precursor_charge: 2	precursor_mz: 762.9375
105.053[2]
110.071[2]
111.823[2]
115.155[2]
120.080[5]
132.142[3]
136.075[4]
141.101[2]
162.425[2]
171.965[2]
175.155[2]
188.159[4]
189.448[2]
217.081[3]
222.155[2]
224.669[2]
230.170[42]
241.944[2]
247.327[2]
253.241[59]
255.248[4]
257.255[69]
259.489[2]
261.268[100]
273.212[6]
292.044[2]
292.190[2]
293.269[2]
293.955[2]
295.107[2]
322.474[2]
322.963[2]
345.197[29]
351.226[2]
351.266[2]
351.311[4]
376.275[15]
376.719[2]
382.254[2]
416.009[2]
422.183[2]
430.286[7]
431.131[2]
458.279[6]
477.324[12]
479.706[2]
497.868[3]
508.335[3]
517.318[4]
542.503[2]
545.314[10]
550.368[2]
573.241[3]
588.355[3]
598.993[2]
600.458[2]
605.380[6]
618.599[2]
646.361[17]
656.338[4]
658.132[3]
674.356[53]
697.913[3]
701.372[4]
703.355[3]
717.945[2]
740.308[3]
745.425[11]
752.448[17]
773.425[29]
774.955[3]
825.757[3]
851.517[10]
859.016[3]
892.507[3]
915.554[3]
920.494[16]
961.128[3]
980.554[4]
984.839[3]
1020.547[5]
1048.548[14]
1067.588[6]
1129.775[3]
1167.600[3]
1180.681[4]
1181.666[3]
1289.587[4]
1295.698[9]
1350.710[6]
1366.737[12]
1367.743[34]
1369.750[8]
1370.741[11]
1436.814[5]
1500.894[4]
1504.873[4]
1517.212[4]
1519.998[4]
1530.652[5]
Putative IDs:
- [TMT6plex]-DLSEVFQTK[TMT6plex] (99%)
Chemical formula: C63[13C]8H115N13[15N]2O21 | Calculated mass: 1523.8601 Da | Matched intensity: 39% | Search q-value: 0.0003 | Protein's organism: Mytilus galloprovincialis | Stretches of unproven order: none
What each peak is: 120.080 is imm. F; 230.170 is cleaved tag; 345.197 is b1; 376.275 is y1; 430.286 is a2; 458.279 is b2; 477.324 is y2; 517.318 is a3; 545.314 is b3; 588.355 is y3-NH3; 605.380 is y3; 646.361 is a4; 656.338 is b4-H2O; 674.356 is b4; 745.425 is a5; 752.448 is y4; 773.425 is b5; 851.517 is y5; 920.494 is b6; 980.554 is y6; 1048.548 is b7; 1067.588 is y7; 1180.681 is y8

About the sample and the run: The sample originates from Mytilus galloprovincialis. Sample conditions: run type: fraction series; material: gills; mixed conditions: control, solvent control (acetone) and TDCPP 10 µg/L at 7 and 28 days; extract: high pH reversed-phase peptide fraction; fraction: fraction 5. Peptides were generated by digestion with trypsin. Acquisition instrument: LTQ Orbitrap Elite.